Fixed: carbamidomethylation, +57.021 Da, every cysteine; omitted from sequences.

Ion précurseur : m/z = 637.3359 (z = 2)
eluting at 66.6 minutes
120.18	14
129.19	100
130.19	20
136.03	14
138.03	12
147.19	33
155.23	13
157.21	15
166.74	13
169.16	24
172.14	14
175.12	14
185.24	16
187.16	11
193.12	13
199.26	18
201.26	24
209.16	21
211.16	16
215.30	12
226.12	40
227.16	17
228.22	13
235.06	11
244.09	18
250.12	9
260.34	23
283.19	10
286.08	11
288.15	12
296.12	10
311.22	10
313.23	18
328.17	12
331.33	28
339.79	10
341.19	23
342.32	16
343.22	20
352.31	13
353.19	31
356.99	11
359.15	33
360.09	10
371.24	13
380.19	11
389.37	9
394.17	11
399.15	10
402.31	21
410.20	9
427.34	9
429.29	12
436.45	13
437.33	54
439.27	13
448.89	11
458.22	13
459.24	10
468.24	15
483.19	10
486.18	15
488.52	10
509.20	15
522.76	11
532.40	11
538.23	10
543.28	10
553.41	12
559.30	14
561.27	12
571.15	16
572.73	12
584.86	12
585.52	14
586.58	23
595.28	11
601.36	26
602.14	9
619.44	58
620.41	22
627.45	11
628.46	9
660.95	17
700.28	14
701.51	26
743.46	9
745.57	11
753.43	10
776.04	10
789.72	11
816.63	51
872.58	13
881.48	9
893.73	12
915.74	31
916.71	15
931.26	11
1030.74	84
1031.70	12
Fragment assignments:
129.19,y1-H2O
1030.74,y10
816.63,y8
226.12,b2-H2O
359.15,b3
147.19,y1
915.74,y9
331.33,y3 or a3
701.51,y7
260.34,y2
586.58,y6
341.19,b3-H2O
402.31,y4
244.09,b2
916.71,y9 13C
458.22,b4
872.58,b8
1031.70,y10 13C
360.09,b3 13C
Peptide call: DKDVDDALAALK
Est. probability: 99%
Modified residues: none | Calculated mass: 1272.6561 Da | Mass error: +0.9 ppm | Share of listed intensity explained: 34% | Protein match: Phage shock protein A homolog (DR_1473, Q9RUB7) | Protein's organism: Deinococcus radiodurans | Observed mass: 1272.657 Da | Residues whose order the peaks leave open: D1-K2, A7-L8

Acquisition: The protein sample was treated with trypsin for digestion. Precursor fragmentation: HCD. Fragment masses are of low resolution, good to about 0.5 m/z.